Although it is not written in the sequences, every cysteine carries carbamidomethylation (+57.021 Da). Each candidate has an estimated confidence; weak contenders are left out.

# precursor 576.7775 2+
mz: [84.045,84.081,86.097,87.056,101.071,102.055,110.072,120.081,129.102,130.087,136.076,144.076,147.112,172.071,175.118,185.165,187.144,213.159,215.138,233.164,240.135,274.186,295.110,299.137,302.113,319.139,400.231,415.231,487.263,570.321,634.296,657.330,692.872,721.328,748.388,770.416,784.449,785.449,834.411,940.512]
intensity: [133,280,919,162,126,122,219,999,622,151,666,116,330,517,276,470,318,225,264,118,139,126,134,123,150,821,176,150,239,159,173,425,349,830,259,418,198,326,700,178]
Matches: {"NGFLSM[Oxidation]SPQR": "confident, 99%"}
Calculated mass: 1151.5393 Da
Error: +1.0 ppm
Cleavages seen: 7 of 9
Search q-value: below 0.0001
Protein: UTP--glucose-1-phosphate uridylyltransferase (100122586, A0A7M7GF71)
Protein positions: 415-424
Observed mass: 1151.540 Da
Order taken from the database: N1-G2, P8-Q9
Fragment matches: {"immonium Q-NH3": 84.045, "immonium L/I": 86.097, "a1": 87.056, "immonium Q": 101.071, "immonium F": 120.081, "a2": 144.076, "b2": 172.071, "y1": 175.118, "b3-NH3": 302.113, "b3": 319.139, "y3": 400.231, "y4": 487.263, "y5": 634.296, "y6-CH4SO": 657.330, "y6": 721.328, "y7-CH4SO": 770.416, "y7": 834.411}

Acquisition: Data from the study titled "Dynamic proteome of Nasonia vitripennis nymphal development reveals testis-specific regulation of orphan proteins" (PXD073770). The sample was sourced from Nasonia vitripennis. Protein digestion was performed with trypsin. Acquisition instrument: Q Exactive HF.